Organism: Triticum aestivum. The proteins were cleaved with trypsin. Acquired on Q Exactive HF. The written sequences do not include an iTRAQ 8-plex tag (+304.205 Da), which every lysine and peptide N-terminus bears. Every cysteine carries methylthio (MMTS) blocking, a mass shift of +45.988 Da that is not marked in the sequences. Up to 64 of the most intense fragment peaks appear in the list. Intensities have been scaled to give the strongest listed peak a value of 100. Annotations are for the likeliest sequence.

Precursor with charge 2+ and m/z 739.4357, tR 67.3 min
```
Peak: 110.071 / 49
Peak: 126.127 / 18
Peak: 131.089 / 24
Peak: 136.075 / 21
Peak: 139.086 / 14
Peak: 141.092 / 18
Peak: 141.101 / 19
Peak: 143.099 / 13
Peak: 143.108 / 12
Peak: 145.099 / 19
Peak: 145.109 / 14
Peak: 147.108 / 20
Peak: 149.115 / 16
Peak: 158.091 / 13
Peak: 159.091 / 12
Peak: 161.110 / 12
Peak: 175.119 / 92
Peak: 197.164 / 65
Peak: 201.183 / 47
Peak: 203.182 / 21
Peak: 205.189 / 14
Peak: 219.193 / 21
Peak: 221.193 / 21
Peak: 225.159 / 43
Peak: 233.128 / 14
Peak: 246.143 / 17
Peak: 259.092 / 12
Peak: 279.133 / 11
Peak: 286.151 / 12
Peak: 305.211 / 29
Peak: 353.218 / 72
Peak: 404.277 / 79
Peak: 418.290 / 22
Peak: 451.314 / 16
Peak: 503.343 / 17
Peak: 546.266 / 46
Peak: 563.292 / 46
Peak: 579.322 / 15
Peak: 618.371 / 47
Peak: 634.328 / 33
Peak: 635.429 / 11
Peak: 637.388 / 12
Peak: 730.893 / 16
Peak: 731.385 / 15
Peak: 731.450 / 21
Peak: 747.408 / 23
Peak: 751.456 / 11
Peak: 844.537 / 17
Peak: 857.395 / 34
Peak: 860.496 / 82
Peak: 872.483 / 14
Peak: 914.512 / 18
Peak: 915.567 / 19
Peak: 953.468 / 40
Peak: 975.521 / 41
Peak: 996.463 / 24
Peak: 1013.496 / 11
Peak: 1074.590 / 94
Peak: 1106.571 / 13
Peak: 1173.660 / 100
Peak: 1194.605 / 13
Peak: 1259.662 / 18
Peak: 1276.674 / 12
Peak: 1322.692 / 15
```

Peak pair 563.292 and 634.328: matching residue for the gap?
The residue mass of alanine (A) is 71.037, which matches the gap of 71.036.

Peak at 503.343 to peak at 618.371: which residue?
The peaks are 115.028 apart, matching aspartate (D) with residue mass 115.027.

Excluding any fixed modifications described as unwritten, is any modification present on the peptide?
Nope.

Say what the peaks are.
175.119 y1, 563.292 y4, 634.328 y5, 747.408 y6, 860.496 y7, 975.521 y8, 1074.590 y9, 404.277 b1, 503.343 b2, 618.371 b3, 731.450 b4, 844.537 b5, 915.567 b6, 158.091 y1-NH3, 286.151 y2-NH3, 546.266 y4-NH3, 136.075 immonium Y, 305.211 tag ion

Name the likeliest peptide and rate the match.
VVDLLAPYQR (very strong)

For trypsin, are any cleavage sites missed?
None.